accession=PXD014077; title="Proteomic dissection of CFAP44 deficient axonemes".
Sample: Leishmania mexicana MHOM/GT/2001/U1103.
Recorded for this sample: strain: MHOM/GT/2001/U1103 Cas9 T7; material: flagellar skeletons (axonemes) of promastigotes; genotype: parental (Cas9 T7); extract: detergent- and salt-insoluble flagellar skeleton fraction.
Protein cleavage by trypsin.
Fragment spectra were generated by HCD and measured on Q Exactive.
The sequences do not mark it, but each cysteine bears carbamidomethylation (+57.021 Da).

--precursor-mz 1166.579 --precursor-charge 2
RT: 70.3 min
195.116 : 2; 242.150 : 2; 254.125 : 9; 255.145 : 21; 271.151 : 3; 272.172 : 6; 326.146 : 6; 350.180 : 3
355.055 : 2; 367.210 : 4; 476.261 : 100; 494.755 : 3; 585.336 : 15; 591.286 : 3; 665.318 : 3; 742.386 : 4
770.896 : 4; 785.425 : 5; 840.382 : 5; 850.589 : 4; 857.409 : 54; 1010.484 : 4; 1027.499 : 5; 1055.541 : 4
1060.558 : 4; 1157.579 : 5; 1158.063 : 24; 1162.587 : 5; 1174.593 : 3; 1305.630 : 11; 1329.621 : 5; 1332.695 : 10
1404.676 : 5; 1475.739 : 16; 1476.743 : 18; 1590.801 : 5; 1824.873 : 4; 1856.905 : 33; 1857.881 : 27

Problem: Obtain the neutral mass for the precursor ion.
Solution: 2331.143 Da, calculated as (m/z − 1.00728) × 2.

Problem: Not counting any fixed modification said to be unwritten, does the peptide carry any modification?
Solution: The answer is no.

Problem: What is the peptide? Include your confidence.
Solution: NRLTQEDAVMNGWLLDGFPR
How sure: almost certain

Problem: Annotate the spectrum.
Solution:
y2+: 272.17
y4+: 476.26
y5+: 591.29
y9+: 1060.56
y10+: 1174.59
y11+: 1305.63
y13+: 1475.74
y14+: 1590.80
b2+: 271.15
b6+: 742.39
b7+: 857.41
b9+: 1027.50
b12+: 1329.62
b12++: 665.32
b16+: 1856.91
y2-NH3+: 255.15
b2-NH3+: 254.13
b3-NH3+: 367.21
b7-NH3+: 840.38
b9-NH3+: 1010.48
precursor-H2O++: 1157.58
precursor-NH3++: 1158.06
y13+ isotope: 1476.74

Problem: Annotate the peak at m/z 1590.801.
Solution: m/z 1590.801 represents y14+, namely the last 14 residues (DAVMNGWLLDGFPR), charge 1+.

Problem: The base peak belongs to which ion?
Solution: You are looking at y4+ at m/z 476.261, which corresponds to the last 4 residues (GFPR), charge 1+.

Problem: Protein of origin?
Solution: Adenylate kinase (LMXM_21_1250, E9AVA9), residues 128 to 147.

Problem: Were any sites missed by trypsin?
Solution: Missed cleavages: 1; C-terminal to R2.